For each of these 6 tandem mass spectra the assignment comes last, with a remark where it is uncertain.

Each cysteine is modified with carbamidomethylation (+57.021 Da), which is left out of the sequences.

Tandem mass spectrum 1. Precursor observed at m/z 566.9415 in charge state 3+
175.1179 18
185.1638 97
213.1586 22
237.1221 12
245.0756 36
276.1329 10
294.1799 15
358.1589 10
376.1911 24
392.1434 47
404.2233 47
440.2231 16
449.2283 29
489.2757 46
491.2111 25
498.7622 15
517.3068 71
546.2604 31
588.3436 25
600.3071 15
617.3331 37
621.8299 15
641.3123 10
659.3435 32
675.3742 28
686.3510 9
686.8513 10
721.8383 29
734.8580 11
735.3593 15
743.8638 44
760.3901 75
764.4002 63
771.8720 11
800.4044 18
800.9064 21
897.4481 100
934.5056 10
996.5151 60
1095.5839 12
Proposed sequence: no reliable match

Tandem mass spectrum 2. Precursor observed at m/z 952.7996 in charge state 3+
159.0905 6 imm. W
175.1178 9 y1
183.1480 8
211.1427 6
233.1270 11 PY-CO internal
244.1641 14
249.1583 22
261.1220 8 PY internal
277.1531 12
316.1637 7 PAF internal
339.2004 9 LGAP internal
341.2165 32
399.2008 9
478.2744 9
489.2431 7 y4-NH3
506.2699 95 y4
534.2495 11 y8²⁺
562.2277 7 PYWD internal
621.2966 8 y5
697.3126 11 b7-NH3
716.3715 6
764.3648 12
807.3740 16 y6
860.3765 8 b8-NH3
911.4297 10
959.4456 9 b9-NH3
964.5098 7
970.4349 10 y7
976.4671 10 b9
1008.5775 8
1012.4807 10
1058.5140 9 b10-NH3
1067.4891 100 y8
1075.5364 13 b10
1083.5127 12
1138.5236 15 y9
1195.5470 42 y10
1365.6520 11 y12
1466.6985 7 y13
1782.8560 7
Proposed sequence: VQNTN(deam)GVYVVPAFTGLGAPYWDPYAR 60%; VQ(deam)NTNGVYVVPAFTGLGAPYWDPYAR 15%; VQN(deam)TNGVYVVPAFTGLGAPYWDPYAR 10%
The fragments leave the site open.

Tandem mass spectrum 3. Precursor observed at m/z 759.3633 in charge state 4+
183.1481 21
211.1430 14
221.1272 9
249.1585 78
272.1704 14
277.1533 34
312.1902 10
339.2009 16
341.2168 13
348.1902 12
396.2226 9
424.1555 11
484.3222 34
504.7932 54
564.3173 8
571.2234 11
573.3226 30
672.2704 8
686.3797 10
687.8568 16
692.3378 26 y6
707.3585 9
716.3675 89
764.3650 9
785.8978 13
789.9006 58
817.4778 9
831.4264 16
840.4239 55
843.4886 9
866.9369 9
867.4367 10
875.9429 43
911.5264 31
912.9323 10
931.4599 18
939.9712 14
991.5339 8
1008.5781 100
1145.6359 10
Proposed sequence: VPPGMTMMYHAQERIMNIPGSEVTGMR selected as M+1 40%

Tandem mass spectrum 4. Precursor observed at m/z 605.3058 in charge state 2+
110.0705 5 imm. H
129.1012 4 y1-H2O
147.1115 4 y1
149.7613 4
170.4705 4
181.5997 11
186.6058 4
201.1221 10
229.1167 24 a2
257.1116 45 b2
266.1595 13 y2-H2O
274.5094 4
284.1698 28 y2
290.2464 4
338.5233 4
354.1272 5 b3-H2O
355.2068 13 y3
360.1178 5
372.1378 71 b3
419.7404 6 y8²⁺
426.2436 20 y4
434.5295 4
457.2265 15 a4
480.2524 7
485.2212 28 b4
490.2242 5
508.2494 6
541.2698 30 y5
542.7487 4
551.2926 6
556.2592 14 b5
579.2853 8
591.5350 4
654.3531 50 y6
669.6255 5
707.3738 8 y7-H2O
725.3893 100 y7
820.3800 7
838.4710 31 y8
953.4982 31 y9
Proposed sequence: (fo)-DIDLALDAAHK 85%

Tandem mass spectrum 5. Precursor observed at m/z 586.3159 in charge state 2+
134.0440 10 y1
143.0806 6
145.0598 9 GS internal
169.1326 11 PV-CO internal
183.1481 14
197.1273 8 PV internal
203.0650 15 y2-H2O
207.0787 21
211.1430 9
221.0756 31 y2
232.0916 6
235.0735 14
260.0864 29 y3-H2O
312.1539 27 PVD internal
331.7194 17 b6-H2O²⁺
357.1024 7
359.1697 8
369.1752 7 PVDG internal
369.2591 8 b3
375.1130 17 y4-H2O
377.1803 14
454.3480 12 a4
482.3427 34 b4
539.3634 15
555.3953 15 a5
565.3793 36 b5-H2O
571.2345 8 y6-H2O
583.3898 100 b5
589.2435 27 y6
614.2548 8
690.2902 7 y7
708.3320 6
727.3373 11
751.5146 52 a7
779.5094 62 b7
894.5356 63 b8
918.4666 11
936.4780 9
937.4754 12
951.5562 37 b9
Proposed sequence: RLVITPVDGSD 99%

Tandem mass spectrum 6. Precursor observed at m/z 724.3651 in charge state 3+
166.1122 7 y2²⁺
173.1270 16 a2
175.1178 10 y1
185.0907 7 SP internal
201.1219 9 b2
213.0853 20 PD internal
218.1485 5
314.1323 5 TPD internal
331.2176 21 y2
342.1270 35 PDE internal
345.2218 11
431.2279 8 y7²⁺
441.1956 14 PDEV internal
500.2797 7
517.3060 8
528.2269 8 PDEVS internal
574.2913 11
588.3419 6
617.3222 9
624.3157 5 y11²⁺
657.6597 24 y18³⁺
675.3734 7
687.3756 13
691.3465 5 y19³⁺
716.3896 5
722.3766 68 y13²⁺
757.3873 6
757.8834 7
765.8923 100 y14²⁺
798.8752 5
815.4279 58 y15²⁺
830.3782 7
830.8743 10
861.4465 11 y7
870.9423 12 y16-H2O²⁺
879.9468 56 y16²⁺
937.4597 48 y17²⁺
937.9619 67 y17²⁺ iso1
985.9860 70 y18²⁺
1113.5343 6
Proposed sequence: VTPDEVSPVTLGDNLTSN(deam)RR 95%

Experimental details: The digestion used trypsin. The fragmentation method was HCD, and the measurements were made on Orbitrap Fusion Lumos.